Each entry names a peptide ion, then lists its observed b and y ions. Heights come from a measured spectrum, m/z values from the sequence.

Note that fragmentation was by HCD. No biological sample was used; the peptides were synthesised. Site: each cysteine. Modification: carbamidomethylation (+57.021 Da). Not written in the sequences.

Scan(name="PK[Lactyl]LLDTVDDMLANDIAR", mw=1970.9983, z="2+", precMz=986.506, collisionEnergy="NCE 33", mz=np.array([175.119,298.176,359.240,411.260,524.344,588.310,639.371,659.347,772.431,903.472,1018.499,1133.526,1232.594,1333.642,1448.669,1561.753,1674.837]), intensity=np.array([27.3,100.0,25.3,56.4,12.6,9.5,15.6,11.5,8.4,28.9,26.1,30.3,22.2,31.2,31.3,35.9,34.6]), ion=["y1+","b2+","y3+","b3+","b4+","y5+","b5+","y6+","y7+","y8+","y9+","y10+","y11+","y12+","y13+","y14+","y15+"])

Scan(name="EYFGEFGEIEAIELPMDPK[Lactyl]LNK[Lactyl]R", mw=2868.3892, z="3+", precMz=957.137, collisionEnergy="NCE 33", mz=np.array([175.119,293.113,375.235,440.182,450.269,489.278,602.362,621.829,626.246,773.314,802.478,830.336,899.531,959.378,1014.558,1072.462,1145.598,1201.505,1242.651,1272.542,1355.735,1484.778]), intensity=np.array([7.9,8.6,3.1,1.4,16.6,9.8,7.7,11.6,4.4,2.7,3.6,2.6,100.0,6.8,14.3,6.4,6.1,4.0,47.7,4.9,3.6,2.4]), ion=["y1+","b2+","y2+","b3+","y6++","y3+","y4+","y9++","b5+","b6+","y5+","b7+","y6+","b8+","y7+","b9+","y8+","b10+","y9+","b11+","y10+","y11+"])

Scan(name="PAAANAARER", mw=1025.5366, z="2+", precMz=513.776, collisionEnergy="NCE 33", mz=np.array([169.097,175.119,240.134,304.162,311.171,425.214,460.263,496.251,531.300,723.390]), intensity=np.array([13.5,95.2,13.8,3.2,13.5,100.0,4.4,72.9,4.0,3.5]), ion=["b2+","y1+","b3+","y2+","b4+","b5+","y3+","b6+","y4+","b8+"])

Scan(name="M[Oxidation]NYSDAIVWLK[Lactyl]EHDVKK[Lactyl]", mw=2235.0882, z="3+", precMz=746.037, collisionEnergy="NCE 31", mz=np.array([110.071,219.134,262.086,347.229,349.695,425.149,446.297,514.275,561.324,570.817,627.208,663.856,698.245,698.383,705.342,811.329,827.426,862.965,906.481,1027.542,1045.034,1140.626,1326.705,1409.677,1425.774]), intensity=np.array([100.0,45.8,36.0,12.2,9.5,19.1,14.0,18.1,11.6,18.3,1.8,19.4,8.1,26.2,11.0,14.0,35.4,10.9,13.9,28.9,15.0,20.2,25.1,27.2,10.7]), ion=["y1++","y1+","b2+","y2+","y5++","b3+","y3+","y7++","y4+","y8++","b5+","y9++","b6+","y5+","b11++","b7+","y6+","y13++","y14++","y7+","y16++","y8+","y9+","b11+","y10+"])

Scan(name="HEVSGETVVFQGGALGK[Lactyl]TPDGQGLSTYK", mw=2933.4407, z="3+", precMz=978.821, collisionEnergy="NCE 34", mz=np.array([147.113,267.109,310.176,366.177,469.733,498.256,543.267,635.807,639.273,668.361,740.321,839.389,853.441,938.458,968.468,1065.521,1085.526,1166.569,1398.665,1423.706]), intensity=np.array([28.6,27.4,21.1,15.9,21.2,24.4,11.5,15.0,29.1,20.0,23.3,59.6,48.0,95.5,11.9,100.0,25.5,38.1,16.4,29.9]), ion=["y1+","b2+","y2+","b3+","b9++","y4+","b10++","b12++","b6+","y6+","b7+","b8+","y8+","b9+","y9+","y10+","b10+","y11+","b14+","y13+"])

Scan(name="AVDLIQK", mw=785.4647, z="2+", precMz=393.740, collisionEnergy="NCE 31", mz=np.array([147.113,171.113,251.173,275.171,286.140,308.687,358.221,388.255,399.224,501.340,512.308,616.366,715.435]), intensity=np.array([11.2,34.7,0.5,25.7,9.9,0.3,2.4,16.5,2.4,14.3,1.3,100.0,8.4]), ion=["y1+","b2+","y4++","y2+","b3+","y5++","y6++","y3+","b4+","y4+","b5+","y5+","y6+"])

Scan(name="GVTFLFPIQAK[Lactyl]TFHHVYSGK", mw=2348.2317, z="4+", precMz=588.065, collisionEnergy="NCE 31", mz=np.array([147.113,157.097,291.166,345.682,414.212,449.567,454.230,538.270,553.298,611.321,673.846,690.357,737.875,762.419,794.418,827.416,842.944,875.503,916.478,974.484,1003.561,1046.554,1075.532,1275.648,1346.685]), intensity=np.array([14.5,100.0,13.0,14.2,3.1,4.5,26.0,8.2,21.8,33.7,5.4,11.2,13.1,1.3,13.8,12.2,54.8,2.0,5.2,3.5,18.7,3.6,11.7,3.4,3.7]), ion=["y1+","b2+","y3+","y6++","y7++","y11+++","y4+","y9++","y5+","y15+++","y11++","y6+","y12++","b7+","y13++","y7+","y14++","b8+","y15++","y8+","b9+","y17++","y9+","y10+","y11+"])

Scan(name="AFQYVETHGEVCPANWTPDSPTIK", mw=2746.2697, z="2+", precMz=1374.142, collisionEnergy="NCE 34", mz=np.array([147.113,219.113,260.197,347.171,458.297,510.235,545.329,757.409,858.457,976.452,1033.474,1119.528,1158.579,1162.516,1261.585,1326.669,1421.615,1486.699]), intensity=np.array([13.1,15.0,12.3,40.6,47.5,17.2,42.1,100.0,29.6,13.6,16.8,11.0,17.7,20.6,15.6,18.7,22.7,17.7]), ion=["y1+","b2+","y2+","b3+","y4+","b4+","y5+","y7+","y8+","b8+","b9+","y20++","y10+","b10+","b11+","y12+","b12+","y13+"])

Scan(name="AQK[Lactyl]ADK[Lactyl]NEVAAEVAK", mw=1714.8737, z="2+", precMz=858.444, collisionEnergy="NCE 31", mz=np.array([147.113,200.103,218.150,317.218,344.205,400.219,446.261,471.256,517.298,564.780,586.283,588.335,623.320,635.817,687.404,700.339,758.896,786.399,816.446,822.926,900.442,930.489,1029.485,1128.553,1130.605,1199.590,1245.632,1316.669,1399.670,1516.785]), intensity=np.array([19.9,47.5,43.8,31.3,0.4,100.0,24.3,20.0,24.1,1.0,7.0,37.4,2.2,1.1,17.5,0.9,16.6,7.6,22.3,0.6,2.3,33.3,8.9,0.7,15.5,2.1,44.4,50.8,0.5,23.0]), ion=["y1+","b2+","y2+","y3+","y7++","b3+","y4+","b4+","y5+","b9++","b5+","y6+","y11++","b11++","y7+","b12++","y13++","b6+","y8+","y14++","b7+","y9+","b8+","b9+","y10+","b10+","y11+","y12+","b12+","y13+"])

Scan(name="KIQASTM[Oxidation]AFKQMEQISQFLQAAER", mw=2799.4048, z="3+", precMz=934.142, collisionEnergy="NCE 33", mz=np.array([175.119,304.162,375.199,446.236,574.294,687.378,834.447,962.505,1049.537,1162.621,1250.656,1290.680,1419.723]), intensity=np.array([46.2,16.3,18.5,16.6,23.0,21.2,33.1,24.9,100.0,40.5,58.3,15.4,17.0]), ion=["y1+","y2+","y3+","y4+","y5+","y6+","y7+","y8+","y9+","y10+","b11+","y11+","y12+"])

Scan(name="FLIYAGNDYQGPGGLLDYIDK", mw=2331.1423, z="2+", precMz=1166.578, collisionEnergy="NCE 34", mz=np.array([147.113,261.160,262.140,374.244,375.224,538.287,653.314,766.398,1036.502,1090.578,1147.599]), intensity=np.array([32.4,100.0,23.1,27.1,18.7,17.7,27.0,23.3,13.5,29.6,61.1]), ion=["y1+","b2+","y2+","b3+","y3+","y4+","y5+","y6+","y19++","y10+","y11+"])